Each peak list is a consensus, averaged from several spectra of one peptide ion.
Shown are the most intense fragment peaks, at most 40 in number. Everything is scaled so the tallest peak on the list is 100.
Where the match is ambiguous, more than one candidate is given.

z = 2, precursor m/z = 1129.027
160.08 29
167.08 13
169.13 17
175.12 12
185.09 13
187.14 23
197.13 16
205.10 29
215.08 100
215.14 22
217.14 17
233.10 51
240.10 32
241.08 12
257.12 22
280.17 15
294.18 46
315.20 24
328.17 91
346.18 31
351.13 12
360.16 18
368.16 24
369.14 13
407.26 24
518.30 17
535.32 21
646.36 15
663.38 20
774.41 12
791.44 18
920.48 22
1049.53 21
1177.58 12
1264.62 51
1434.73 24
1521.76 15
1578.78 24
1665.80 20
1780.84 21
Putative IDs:
* MTIMDSGSGLSQEEQQQLFK 99%
Chemical formula: C94H153N25O35S2 | Explained intensity: 77% | Bonds covered: 16 of 19 | Protein: Sensor protein EvgS (evgS, P30855)
Peak annotations:
- b2-H2O, 215.08
- b3-H2O, 328.17
- y10, 1264.62
- b2, 233.10
- y2, 294.18
- b3, 346.18
- a2, 205.10
- y12, 1434.73
- y3, 407.26
- y14, 1578.78
- internal TI-CO, 187.14
- internal QQ, 257.12
- y7, 920.48
- internal TI, 215.14
- y16, 1780.84
- y4, 535.32
- y8, 1049.53
- y15, 1665.80
- y5, 663.38
- internal IMD, 360.16
- y6, 791.44
- y4-NH3, 518.30
- internal TI-H2O, 197.13
- y5-NH3, 646.36
- y13, 1521.76
- y9, 1177.58
- y6-NH3, 774.41

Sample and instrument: Sampled organism(s): Escherichia coli. Acquired with HCD fragmentation.